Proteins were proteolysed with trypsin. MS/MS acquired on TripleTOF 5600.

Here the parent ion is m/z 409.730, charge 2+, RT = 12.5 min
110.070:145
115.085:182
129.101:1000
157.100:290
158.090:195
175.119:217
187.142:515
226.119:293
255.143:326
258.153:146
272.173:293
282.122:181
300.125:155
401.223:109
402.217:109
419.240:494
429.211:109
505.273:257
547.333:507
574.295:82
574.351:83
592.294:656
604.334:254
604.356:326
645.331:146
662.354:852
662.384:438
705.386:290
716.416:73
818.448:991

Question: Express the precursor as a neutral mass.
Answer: Mass (neutral) 817.445 Da, computed as (m/z − 1.00728) × 2.

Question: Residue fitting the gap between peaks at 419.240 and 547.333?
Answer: Gap 128.093: lysine (K), residue mass 128.095.

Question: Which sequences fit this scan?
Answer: {"GVDKFPR": "99%"}

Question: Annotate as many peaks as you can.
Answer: {"129.101": "a(2)", "157.100": "b(2)", "158.090": "y(1)-NH3", "175.119": "y(1)", "255.143": "y(2)-NH3", "272.173": "y(2)", "401.223": "precursor-NH3 2+", "402.217": "y(3)-NH3", "419.240": "y(3)", "547.333": "y(4)", "645.331": "y(5)-NH3", "662.354": "y(5)", "818.448": "precursor"}

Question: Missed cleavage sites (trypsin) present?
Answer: Number missed: 1, directly after K4.

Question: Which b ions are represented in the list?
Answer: b2.